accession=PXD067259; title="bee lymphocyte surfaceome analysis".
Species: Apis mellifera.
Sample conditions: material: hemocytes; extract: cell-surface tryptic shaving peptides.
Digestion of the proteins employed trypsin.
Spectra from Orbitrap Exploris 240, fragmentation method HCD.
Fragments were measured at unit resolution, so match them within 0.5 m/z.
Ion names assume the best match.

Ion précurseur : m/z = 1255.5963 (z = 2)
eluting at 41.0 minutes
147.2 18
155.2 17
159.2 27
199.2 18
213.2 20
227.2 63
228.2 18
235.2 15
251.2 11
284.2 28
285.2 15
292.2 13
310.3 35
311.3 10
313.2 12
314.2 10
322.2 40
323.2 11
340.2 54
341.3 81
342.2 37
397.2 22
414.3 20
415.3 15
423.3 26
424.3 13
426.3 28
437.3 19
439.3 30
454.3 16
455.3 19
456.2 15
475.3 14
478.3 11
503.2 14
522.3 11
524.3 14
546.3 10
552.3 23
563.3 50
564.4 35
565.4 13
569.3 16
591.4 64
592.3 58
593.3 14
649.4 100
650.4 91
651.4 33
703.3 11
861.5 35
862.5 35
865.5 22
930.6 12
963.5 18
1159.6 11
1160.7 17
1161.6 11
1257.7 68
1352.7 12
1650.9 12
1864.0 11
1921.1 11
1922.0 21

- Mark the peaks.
  - 147.2: y1
- 310.3: y2
- 423.3: y3
- 552.3: y4
- 649.4: y5
- 861.5: y7
- 155.2: b2
- 341.3: b3
- 454.3: b4
- 591.4: b5
- 930.6: b8
- 1159.6: b10
- 292.2: y2-18
- 437.3: b4-17
- 313.2: a3
- 426.3: a4
- 563.3: a5
- 159.2: Imm-W

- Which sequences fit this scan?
  - GPWIHPEIDNPEYTPDPELYK (99%)

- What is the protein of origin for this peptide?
  Calreticulin (409165, A0A7M7GLV6), residues 286 to 306.

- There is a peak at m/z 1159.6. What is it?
  m/z 1159.6 is labelled b10, which refers to the first 10 residues (GPWIHPEIDN), charge 1+.

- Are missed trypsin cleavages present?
  None were missed.